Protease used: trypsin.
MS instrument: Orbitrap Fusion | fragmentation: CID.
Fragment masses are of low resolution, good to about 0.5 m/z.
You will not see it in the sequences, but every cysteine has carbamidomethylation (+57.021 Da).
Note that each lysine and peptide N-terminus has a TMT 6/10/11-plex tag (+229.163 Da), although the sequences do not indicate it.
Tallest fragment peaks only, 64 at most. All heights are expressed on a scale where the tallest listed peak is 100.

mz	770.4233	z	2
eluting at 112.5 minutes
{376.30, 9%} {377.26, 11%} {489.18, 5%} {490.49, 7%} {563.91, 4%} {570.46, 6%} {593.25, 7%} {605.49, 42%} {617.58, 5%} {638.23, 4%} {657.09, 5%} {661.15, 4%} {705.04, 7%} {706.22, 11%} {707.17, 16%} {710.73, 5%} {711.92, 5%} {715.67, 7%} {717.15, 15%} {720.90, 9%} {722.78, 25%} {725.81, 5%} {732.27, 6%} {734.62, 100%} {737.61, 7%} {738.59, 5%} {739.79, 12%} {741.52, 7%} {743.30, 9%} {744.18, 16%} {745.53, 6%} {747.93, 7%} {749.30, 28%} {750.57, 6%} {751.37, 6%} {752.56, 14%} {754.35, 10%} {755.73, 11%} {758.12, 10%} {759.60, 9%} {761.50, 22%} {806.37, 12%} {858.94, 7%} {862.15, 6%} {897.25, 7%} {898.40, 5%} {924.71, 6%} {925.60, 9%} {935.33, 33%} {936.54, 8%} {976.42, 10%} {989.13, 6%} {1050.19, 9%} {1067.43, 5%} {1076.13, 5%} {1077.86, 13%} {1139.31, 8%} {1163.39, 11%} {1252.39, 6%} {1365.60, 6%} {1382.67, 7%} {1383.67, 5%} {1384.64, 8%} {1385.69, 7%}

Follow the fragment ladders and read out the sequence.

A precursor at m/z 770.4233 with charge 2+ means a neutral mass of 1538.832 Da.

Start at 19.018 (water plus a proton) and follow the y series from the C-terminus:
y? 806.37: +787.35 = residues left unassigned
y? 935.33: +128.96 = E
y? 1163.39: +228.06 = possibly D + L/I, or E + V, or M + P, or N + N (order not shown)
From the last y ion to the whole peptide (MH+): 376.45 = F with the terminal +229.16

b ladder as read from the N-terminus, with a proton (1.007) as the base:
b1 377.26: +376.25 = F with the terminal +229.16
b3 605.49: +228.23 = possibly D + L/I, or E + V, or M + P, or N + N (order not shown)
b4 734.62: +129.13 = E
b6 976.42: +241.80 = possibly E + L/I, or N + Q (order not shown)
b7 1139.31: +162.89 = Y
b8 1252.39: +113.08 = L/I
b9 1365.60: +113.21 = L/I
Delta mass, final b ion to full peptide (MH+ minus water): 156.23 = R

Reading, N- to C-terminus: F<228.23>E<241.80>YLLR (unresolved stretches are given as masses). Any L could be I.

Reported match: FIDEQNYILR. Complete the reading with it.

- ID: calculated 228.111, observed 228.23
- QN: calculated 242.102, observed 241.80
Its calculated mass is 1538.830 Da, and the precursor gives 1538.832.

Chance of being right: 99%
Explained peaks: 377.26 is b(1), 605.49 is b(3), 706.22 is a(4), 734.62 is b(4), 761.50 is p-H2O++, 806.37 is y(6), 935.33 is y(7), 976.42 is b(6), 1139.31 is b(7), 1163.39 is y(9), 1252.39 is b(8), 1365.60 is b(9)